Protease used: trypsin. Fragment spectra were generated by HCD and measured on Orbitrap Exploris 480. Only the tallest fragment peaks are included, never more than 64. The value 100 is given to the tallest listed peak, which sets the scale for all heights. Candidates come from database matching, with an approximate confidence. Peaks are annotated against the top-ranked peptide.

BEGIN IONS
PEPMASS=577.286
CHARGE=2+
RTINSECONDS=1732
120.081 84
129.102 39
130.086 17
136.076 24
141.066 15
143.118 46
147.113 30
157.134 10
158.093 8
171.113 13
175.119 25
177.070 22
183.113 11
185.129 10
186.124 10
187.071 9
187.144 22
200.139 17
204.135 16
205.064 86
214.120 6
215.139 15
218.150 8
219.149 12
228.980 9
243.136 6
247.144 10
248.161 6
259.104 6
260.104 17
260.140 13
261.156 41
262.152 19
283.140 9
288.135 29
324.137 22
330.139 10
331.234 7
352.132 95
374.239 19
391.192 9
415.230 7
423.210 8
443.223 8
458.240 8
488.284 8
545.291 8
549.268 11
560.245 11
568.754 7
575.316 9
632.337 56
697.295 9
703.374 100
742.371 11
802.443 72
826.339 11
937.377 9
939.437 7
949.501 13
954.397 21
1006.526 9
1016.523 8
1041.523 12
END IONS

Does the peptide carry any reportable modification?
Yes, the peptide has oxidation on M1.

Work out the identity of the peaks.
147.113 -> y1 +K | 204.135 -> y2 +G | 261.156 -> y3 +G | 374.239 -> y4 +I | 488.284 -> y5 +N | 575.316 -> y6 +S | 632.337 -> y7 +G | 703.374 -> y8 +A | 802.443 -> y9 +V | 1006.526 -> y11 +GF | 205.064 -> b2 +M(+15.99)G | 352.132 -> b3 +F | 129.102 -> y1-H2O | 130.086 -> y1-NH3 | 186.124 -> y2-H2O | 141.066 -> b2-CH4SO | 288.135 -> b3-CH4SO | 458.240 -> b5-CH4SO | 177.070 -> a2 | 324.137 -> a3 | 545.291 -> p-CH4SO(2+) | 143.118 -> int VA-CO | 171.113 -> int VA | 219.149 -> int FV-CO | 247.144 -> int FV | 259.104 -> int GSN | 330.139 -> int AGSN | 120.081 -> F immonium

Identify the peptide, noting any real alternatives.
M(+15.99)GFVAGSNIGGK
How sure: confident, 99%
Could also be: nothing close